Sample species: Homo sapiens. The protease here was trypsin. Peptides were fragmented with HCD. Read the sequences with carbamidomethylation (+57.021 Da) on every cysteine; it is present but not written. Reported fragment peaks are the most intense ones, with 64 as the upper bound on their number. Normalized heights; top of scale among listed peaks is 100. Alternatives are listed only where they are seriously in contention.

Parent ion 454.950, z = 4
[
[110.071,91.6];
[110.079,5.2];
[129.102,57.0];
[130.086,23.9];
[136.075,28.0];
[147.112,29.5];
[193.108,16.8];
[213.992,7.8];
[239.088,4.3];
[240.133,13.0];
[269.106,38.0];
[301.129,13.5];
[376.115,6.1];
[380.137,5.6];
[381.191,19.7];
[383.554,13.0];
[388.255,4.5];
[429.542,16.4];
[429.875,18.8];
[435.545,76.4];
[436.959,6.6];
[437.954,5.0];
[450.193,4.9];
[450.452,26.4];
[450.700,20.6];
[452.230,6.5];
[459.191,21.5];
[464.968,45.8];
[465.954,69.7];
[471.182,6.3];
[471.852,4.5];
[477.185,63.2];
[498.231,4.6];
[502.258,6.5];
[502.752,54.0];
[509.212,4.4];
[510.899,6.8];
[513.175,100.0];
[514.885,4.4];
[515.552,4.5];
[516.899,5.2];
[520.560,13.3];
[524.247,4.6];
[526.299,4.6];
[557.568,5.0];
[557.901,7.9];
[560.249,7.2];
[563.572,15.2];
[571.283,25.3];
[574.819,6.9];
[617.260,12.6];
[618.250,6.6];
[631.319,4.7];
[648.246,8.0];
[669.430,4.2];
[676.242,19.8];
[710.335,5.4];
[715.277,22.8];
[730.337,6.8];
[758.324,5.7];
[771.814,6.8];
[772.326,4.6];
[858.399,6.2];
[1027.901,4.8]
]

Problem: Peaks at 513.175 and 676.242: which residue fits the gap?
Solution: They sit 163.067 apart, and that matches tyrosine (Y) (residue mass 163.063).

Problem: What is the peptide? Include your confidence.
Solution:
- HMEDYHTDRQ(+0.98)DIQK	secure, 99%

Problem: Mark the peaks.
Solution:
ion	m/z
immonium H	110.071
y1-H2O+	129.102
y1-NH3+	130.086
immonium Y	136.075
y1+	147.112
b2+	269.106
internal YH	301.129
internal MED	376.115
b3-H2O+	380.137
y9+++	381.191
y3+	388.255
y10+++	435.545
precursor-H2O++++	450.452
precursor-NH3++++	450.700
y7++	452.230
b11+++	477.185
y8++	502.752
b4+	513.175
b12+++	514.885
y12+++	516.899
b13+++	557.568
b13+++ M+1	557.901
y9++	571.283
a5+	648.246
b5+	676.242
y11++	710.335
b11++	715.277
b12++	771.814